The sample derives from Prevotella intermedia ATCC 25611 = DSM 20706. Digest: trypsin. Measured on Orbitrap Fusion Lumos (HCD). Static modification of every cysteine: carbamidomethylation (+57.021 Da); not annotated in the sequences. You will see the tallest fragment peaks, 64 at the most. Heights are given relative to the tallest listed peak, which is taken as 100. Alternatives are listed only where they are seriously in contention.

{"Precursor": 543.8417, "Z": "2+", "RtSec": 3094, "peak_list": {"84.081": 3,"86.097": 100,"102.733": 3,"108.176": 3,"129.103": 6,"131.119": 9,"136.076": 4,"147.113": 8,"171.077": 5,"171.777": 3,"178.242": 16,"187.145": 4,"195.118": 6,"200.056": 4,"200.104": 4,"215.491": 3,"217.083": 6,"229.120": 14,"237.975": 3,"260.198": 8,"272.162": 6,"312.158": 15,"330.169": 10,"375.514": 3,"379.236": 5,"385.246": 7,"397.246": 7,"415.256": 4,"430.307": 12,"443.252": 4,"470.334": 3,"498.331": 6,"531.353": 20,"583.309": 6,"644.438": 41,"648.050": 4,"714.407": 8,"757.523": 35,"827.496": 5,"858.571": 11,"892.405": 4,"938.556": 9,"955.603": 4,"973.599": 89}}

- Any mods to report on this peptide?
  Yes: deamidation on N2.

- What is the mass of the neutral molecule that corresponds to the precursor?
  Subtract 1.00728 from the m/z and multiply the result by 2: 1085.669 Da.

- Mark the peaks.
  imm(L/I) (86.097), y9 (973.599), y6 (644.438), y7 (757.523), y5 (531.353), b3-H2O (312.158), b2 (229.120), y4 (430.307), y8 (858.571), b3 (330.169), y2 (260.198), y1 (147.113), b7 (714.407), int ILTG (385.246), int N(deam)T (217.083), y1-H2O (129.103), int LTG (272.162), b8 (827.496), b4 (443.252), a4 (415.256), imm(K-NH3) (84.081)

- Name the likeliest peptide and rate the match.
  IN(deam)TILTGLLK (99%)

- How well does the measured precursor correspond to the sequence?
  Taking 543.8421 as the calculated m/z, the error equals -0.7 ppm.

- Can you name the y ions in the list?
  y1, y2, y4, y5, y6, y7, y8 and y9.